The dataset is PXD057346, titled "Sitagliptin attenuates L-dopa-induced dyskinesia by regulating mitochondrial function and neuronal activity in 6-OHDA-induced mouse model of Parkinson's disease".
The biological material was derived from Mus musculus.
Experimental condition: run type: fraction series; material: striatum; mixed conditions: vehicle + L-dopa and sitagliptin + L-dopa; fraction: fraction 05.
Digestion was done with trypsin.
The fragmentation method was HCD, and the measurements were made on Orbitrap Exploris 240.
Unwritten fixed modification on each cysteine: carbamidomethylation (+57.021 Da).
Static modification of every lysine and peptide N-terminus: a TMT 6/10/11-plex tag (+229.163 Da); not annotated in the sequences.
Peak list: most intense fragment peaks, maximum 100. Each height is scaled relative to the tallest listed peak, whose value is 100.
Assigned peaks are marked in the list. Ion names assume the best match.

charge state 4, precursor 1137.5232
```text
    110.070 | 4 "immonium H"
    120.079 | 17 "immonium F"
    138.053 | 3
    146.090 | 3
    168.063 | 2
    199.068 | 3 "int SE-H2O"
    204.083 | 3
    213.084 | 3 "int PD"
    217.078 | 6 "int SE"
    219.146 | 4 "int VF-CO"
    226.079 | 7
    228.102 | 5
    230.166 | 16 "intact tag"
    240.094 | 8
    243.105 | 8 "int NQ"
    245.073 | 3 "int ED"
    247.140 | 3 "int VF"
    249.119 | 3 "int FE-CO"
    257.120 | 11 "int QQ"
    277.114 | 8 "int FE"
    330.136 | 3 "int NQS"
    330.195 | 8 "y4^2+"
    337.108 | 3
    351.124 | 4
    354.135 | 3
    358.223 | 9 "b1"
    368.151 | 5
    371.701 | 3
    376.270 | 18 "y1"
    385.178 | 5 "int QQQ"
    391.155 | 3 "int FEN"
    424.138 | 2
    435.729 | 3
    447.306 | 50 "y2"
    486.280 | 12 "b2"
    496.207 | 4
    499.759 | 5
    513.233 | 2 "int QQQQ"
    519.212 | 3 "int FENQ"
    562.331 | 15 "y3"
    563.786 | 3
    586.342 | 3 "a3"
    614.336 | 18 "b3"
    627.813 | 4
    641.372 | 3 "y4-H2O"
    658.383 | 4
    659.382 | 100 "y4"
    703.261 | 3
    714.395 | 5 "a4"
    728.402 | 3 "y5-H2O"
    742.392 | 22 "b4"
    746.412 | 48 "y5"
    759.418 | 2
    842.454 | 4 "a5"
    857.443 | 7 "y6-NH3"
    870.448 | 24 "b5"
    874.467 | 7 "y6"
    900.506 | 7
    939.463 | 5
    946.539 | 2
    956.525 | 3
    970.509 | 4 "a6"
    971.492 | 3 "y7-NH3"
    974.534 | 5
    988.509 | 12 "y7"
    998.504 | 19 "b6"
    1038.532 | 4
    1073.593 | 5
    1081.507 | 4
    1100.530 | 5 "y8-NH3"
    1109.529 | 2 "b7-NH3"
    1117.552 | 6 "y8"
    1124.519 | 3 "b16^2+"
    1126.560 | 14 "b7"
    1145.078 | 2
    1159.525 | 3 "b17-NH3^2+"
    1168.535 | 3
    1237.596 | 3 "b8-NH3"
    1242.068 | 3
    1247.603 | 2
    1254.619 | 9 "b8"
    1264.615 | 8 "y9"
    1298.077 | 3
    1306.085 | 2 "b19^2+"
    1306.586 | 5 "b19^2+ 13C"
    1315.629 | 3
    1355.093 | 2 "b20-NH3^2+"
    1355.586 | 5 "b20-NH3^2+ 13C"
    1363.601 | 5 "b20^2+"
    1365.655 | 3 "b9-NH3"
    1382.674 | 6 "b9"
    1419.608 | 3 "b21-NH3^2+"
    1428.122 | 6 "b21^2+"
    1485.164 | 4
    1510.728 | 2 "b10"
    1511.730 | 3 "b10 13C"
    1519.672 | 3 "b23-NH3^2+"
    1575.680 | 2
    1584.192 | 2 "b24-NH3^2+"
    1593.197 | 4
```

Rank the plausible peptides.
1. QQQQQQQQQQQEQQHSSFEDELSEVFENQSPDAK	0.99

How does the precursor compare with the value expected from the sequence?
From the calculated m/z, 1137.5391, an error of -14.0 ppm follows.

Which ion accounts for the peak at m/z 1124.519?
Ion b16^2+ is the peak at m/z 1124.519: the first 16 residues (QQQQQQQQQQQEQQHS), charge 2+.